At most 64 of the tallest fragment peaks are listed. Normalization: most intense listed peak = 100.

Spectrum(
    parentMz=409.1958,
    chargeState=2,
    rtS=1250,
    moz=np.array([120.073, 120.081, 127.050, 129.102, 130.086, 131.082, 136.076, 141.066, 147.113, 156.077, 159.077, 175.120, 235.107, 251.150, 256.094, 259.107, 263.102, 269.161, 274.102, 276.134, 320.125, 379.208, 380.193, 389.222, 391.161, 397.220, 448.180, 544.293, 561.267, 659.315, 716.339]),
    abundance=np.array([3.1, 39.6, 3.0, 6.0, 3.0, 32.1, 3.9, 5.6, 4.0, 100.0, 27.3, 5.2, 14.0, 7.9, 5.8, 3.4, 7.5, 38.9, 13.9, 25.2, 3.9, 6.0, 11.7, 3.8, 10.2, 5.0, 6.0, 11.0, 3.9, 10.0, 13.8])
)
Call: TGDFQLH - firm, 99%
Formula: C36H52N10O12; Theoretical neutral mass: 816.3766 Da; Cleavages seen: 6 of 6; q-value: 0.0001; From protein: Non-selective voltage-gated ion channel VDAC2 (Vdac2, Q60930); Protein positions: 187-193; Observed mass: 816.377 Da; Termini: one end was not made by the enzyme; Order not shown by the fragments: none
Interpreted peaks:
156.077 y1
120.081 imm. F
269.161 y2
131.082 a2
159.077 b2
276.134 int. FQ
235.107 int. DF-CO
274.102 b3
716.339 y6
380.193 y3-NH3
544.293 y4
391.161 int. DFQ
659.315 y5
251.150 y2-H2O
263.102 int. DF
379.208 y3-H2O
448.180 int. GDFQ
256.094 b3-H2O
141.066 b2-H2O
397.220 y3
320.125 int. GDF
389.222 int. FQL

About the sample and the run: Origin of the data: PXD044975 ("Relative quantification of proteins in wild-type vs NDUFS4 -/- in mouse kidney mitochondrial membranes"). The sample was sourced from Mus musculus. The sample: material: kidney mitochondrial membranes; genotype: Ndufs4 knockout (-/-); health: Leigh syndrome model; time: age 4-5 weeks. Digestion of the proteins employed trypsin. Data were collected with HCD fragmentation on Q Exactive HF.